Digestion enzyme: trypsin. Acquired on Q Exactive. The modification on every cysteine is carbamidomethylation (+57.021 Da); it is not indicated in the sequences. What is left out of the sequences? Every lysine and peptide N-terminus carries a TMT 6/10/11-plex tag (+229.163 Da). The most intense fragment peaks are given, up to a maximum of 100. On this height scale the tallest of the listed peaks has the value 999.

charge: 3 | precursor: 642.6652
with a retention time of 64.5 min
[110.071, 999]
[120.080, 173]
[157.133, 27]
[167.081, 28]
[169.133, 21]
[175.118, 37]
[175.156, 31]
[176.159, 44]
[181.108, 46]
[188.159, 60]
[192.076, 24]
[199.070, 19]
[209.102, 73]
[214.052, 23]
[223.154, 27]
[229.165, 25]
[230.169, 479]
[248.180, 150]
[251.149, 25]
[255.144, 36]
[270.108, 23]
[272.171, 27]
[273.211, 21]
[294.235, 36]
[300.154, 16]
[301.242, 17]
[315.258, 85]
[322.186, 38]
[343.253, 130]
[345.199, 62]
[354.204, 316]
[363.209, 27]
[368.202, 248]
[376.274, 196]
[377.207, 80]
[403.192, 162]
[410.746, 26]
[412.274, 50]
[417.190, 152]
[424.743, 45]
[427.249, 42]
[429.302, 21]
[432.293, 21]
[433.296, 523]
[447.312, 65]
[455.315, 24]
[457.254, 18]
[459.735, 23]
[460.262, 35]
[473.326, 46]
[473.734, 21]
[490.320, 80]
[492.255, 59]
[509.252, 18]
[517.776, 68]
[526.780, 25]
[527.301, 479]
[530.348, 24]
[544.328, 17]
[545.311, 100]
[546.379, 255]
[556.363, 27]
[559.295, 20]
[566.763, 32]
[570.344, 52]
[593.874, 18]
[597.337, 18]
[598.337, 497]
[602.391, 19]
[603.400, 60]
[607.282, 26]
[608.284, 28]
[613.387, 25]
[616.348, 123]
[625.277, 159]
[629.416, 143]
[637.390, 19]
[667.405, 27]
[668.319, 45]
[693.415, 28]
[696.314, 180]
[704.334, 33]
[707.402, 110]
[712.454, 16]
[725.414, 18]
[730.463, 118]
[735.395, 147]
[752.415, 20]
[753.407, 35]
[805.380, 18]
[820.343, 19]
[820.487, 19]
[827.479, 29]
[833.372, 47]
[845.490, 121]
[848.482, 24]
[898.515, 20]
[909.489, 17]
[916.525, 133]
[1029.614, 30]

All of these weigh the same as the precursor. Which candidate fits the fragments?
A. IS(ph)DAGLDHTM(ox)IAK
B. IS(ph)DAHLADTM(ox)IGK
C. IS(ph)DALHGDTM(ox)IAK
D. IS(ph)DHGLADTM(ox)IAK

The answer is B. In terms of matched b and y ions, the counts are 5 for A, 13 for B, 7 for C and 4 for D.

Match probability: 99%
Ion assignments: y1 376.27; y2 433.30; y3 546.38; y4 693.42; y6 909.49; b1 343.25; b3 625.28; b4 696.31; b5 833.37; b5²⁺ 417.19; b6²⁺ 473.73; b7²⁺ 509.25; b8²⁺ 566.76; y4-CH4SO 629.42; y5-CH4SO 730.46; y6-CH4SO 845.49; y7-CH4SO 916.53; y8-CH4SO 1029.61; b2-H3PO4 412.27; b3-H3PO4 527.30; b4-H3PO4 598.34; b5-H3PO4 735.40; b5-H3PO4²⁺ 368.20; b6-H3PO4 848.48; b6-H3PO4²⁺ 424.74; b7-H3PO4²⁺ 460.26; b8-H3PO4²⁺ 517.78; b9-H2O²⁺ 608.28; a1 315.26; a4 668.32; a5 805.38; internal-AH-CO 181.11; internal-AH 209.10; internal-HL-CO 223.15; internal-HL 251.15; internal-LAD 300.15; internal-AHL 322.19; imm(H) 110.07; intact tag 230.17